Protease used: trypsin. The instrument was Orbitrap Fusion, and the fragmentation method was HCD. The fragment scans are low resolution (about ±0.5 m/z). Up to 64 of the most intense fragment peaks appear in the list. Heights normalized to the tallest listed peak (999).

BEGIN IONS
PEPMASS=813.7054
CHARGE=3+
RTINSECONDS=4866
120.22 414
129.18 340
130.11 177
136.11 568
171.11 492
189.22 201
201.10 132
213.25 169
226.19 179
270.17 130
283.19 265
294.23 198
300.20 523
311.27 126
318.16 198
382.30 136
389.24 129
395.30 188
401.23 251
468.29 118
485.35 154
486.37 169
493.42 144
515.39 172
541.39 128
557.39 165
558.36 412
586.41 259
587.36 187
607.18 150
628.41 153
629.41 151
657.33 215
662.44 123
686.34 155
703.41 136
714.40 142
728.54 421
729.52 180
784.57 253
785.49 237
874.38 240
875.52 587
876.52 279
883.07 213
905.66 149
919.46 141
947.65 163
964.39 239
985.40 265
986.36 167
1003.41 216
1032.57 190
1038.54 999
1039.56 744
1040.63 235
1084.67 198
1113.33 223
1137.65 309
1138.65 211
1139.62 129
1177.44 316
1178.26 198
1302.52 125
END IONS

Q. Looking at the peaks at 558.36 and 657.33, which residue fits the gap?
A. The spacing comes out at 98.97. That corresponds to valine (V), residue mass 99.07.

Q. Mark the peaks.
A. {"1038.54": "y8", "1039.56": "y8 isotope", "875.52": "y7", "136.11": "Y immonium", "300.20": "b3-18", "171.11": "b2-18", "728.54": "y6", "120.22": "F immonium", "558.36": "y4", "129.18": "y1-18", "1137.65": "y9", "876.52": "y7 isotope", "985.40": "b10-18", "874.38": "b9", "1003.41": "b10", "657.33": "y5", "883.07": "b17-18^2", "1138.65": "y9 isotope", "189.22": "b2", "294.23": "y2", "318.16": "b3", "395.30": "y3", "729.52": "y6 isotope", "986.36": "b10-18 isotope", "1302.52": "b13"}

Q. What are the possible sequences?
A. STEPDGSEAEGNQVYFAVYTFK
Conf.: 0.99
Other contenders: none